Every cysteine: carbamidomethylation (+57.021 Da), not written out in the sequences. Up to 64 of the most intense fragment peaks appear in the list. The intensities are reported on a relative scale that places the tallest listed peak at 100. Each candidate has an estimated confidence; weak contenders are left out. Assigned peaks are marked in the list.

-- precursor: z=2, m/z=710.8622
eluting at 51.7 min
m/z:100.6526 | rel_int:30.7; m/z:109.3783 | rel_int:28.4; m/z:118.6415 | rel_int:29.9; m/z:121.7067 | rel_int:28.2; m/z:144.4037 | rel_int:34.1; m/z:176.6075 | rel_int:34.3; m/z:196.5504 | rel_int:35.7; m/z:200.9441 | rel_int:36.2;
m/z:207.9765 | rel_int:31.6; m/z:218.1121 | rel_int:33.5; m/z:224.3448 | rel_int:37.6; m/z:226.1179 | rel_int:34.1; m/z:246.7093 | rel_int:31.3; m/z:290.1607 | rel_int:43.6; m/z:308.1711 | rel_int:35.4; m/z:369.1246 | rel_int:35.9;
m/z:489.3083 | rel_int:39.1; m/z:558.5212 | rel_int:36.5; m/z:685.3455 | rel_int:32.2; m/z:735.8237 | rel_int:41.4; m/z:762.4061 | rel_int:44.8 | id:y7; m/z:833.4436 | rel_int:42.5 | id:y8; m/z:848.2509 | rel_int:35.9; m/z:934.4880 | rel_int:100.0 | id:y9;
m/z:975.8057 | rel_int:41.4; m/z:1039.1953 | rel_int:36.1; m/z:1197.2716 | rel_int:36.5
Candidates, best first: {"NPQFTATITSNAR": "high, 90%"}
Mods: none
Chemical formula: C60H97N19O21
Monoisotopic mass: 1419.7106 Da
Intensity explained: 18%
Bond coverage: 3 of 12
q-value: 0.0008
Protein: Apolipoprotein B (APOB, A0A671VIR8)
Residues: 2719-2731
Organism: Sparus aurata
Neutral mass: 1419.710 Da

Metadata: The material is from Sparus aurata. Sample details: material: liver; trial: hypoxia; time: 48 h. Enzyme: trypsin. What were the spectra measured on? Q Exactive.